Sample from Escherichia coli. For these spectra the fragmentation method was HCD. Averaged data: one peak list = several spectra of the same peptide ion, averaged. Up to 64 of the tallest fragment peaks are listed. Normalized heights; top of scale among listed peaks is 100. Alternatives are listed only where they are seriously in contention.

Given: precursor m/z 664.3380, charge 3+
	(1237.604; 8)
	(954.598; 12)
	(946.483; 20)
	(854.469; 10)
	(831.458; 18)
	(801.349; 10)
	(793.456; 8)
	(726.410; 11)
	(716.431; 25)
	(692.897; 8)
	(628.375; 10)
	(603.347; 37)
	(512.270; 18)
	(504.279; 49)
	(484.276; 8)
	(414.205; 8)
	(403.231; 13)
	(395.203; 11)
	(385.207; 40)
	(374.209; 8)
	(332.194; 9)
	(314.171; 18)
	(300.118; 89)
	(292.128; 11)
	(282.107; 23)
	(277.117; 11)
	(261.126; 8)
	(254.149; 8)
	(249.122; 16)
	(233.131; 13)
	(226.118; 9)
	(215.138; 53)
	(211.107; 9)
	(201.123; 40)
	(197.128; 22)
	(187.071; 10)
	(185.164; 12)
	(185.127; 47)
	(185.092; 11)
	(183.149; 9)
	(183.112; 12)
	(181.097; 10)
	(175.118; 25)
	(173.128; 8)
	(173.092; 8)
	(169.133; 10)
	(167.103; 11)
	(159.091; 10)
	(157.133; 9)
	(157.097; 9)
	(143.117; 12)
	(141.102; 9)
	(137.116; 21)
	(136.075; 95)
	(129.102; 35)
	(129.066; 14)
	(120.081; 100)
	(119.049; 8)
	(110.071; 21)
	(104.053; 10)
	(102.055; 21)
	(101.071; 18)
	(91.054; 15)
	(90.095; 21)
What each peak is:
ion	m/z
imm Q	101.071
a1	102.055
imm F	120.081
imm Y	136.075
y1	185.127
a2	215.138
internal PSD-H2O	282.107
internal PSD	300.118
y2	332.194
y3	403.231
y4	504.279
internal PSDIV	512.270
y5	603.347
y6	716.431
y7	831.458
y8	946.483
y10	1237.604
Best hit: EIPSDIVYQDDLVTAFR[Label:13C(6)15N(4)]
Certainty: 99%
Matched intensity: 51%
From protein: Purine nucleoside phosphoramidase (hinT, P0ACE7)
Residues: 14-30
Species: Escherichia coli
Order not shown by the fragments: E1-V7, Y8-Q9